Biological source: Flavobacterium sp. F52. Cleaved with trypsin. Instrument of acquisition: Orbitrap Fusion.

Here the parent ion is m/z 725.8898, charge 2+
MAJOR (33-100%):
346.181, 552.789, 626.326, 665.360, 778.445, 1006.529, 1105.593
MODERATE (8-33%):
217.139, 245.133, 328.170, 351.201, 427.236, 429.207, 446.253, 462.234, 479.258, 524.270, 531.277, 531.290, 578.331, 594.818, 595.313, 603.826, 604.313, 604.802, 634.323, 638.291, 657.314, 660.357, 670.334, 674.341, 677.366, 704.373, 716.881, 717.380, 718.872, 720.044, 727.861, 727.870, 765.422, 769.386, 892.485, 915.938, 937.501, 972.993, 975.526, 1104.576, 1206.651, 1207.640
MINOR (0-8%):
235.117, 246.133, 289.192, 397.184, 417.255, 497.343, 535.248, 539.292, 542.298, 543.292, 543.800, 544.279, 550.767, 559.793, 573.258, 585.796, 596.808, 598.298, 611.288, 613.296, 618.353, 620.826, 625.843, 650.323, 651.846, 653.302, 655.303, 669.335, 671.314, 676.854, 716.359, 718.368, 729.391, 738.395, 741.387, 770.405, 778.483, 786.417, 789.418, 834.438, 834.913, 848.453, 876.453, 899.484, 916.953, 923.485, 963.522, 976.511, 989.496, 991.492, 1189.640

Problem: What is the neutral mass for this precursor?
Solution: 1449.765 Da, the result of (m/z minus 1.00728) times 2.

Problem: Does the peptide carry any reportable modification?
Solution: No reportable modification.

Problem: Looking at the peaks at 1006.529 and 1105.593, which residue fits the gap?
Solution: Here the gap is 99.064, a match for valine (V) with its residue mass of 99.068.

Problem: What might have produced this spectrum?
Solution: MLTVNNLSVQFGK
P(correct): 99%

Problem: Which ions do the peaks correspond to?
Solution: y(3) (351.201), y(4) (479.258), y(5) (578.331), y(6) (665.360), y(7) (778.445), y(8) (892.485), y(9) (1006.529), y(10) (1105.593), y(11) (1206.651), y(11)^2 (603.826), y(12)^2 (660.357), b(2) (245.133), b(3) (346.181), b(7) (786.417), y(4)-NH3 (462.234), y(9)-NH3 (989.496), y(11)-NH3 (1189.640), y(11)-H2O^2 (594.818), y(11)-NH3^2 (595.313), y(12)-NH3^2 (651.846), b(3)-H2O (328.170), b(4)-H2O (427.236), b(7)-NH3 (769.386), a(2) (217.139), precursor-H2O^2 (716.881), precursor-NH3^2 (717.380), int. TVNN (429.207)

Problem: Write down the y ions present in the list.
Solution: y3, y4, y5, y6, y7, y8, y9, y10, y11 and y12.